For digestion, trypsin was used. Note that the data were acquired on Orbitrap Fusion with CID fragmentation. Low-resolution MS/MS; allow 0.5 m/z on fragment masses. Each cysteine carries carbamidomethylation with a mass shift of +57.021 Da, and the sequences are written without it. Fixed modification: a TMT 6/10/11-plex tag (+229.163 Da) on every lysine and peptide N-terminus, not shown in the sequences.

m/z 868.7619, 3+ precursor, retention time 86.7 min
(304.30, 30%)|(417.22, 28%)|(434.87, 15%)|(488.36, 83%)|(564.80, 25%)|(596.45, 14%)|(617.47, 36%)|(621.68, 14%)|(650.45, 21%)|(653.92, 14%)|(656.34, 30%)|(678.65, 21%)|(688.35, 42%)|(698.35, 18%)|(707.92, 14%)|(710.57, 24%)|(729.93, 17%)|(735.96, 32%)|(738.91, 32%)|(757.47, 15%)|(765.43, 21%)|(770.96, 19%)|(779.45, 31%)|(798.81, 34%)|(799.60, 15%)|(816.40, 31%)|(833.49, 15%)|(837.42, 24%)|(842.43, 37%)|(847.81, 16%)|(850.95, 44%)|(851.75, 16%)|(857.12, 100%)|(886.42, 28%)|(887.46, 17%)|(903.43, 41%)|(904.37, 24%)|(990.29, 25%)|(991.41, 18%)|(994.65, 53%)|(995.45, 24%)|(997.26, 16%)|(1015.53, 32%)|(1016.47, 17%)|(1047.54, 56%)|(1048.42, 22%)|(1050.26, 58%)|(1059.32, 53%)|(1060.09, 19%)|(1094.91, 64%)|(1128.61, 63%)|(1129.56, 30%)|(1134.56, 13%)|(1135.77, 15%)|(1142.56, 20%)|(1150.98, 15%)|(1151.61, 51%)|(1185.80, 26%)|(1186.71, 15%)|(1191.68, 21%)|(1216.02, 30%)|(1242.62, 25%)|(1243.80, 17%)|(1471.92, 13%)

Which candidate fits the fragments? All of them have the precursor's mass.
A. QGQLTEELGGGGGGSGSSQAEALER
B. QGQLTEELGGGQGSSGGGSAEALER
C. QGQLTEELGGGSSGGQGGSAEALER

QGQLTEELGGGGGGSGSSQAEALER, option A. Matched b and y ions by option: 21 for A, 14 for B and 14 for C.

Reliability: very strong
Fragment ions: 304.30 y2, 417.22 y3, 488.36 y4, 617.47 y5, 688.35 y6, 816.40 y7, 903.43 y8, 1047.54 y10, 1134.56 y11, 1191.68 y12, 596.45 y12 2+, 710.57 y16 2+, 738.91 y17 2+, 656.34 b4, 757.47 b5, 1015.53 b7, 1128.61 b8, 1242.62 b10, 650.45 b11 2+, 735.96 b14 2+, 779.45 b15 2+, 994.65 b20 2+, 1059.32 b21 2+, 1094.91 b22 2+, 1150.98 b23 2+, 1216.02 b24 2+, 729.93 y17-H2O 2+, 698.35 b13-H2O 2+, 798.81 b16-H2O 2+, 842.43 b17-H2O 2+, 1050.26 b21-H2O 2+, 886.42 b6 or y8-NH3, 904.37 y8 isotope, 1016.47 b7 isotope, 1048.42 y10 isotope, 1129.56 b8 isotope, 1243.80 b10 isotope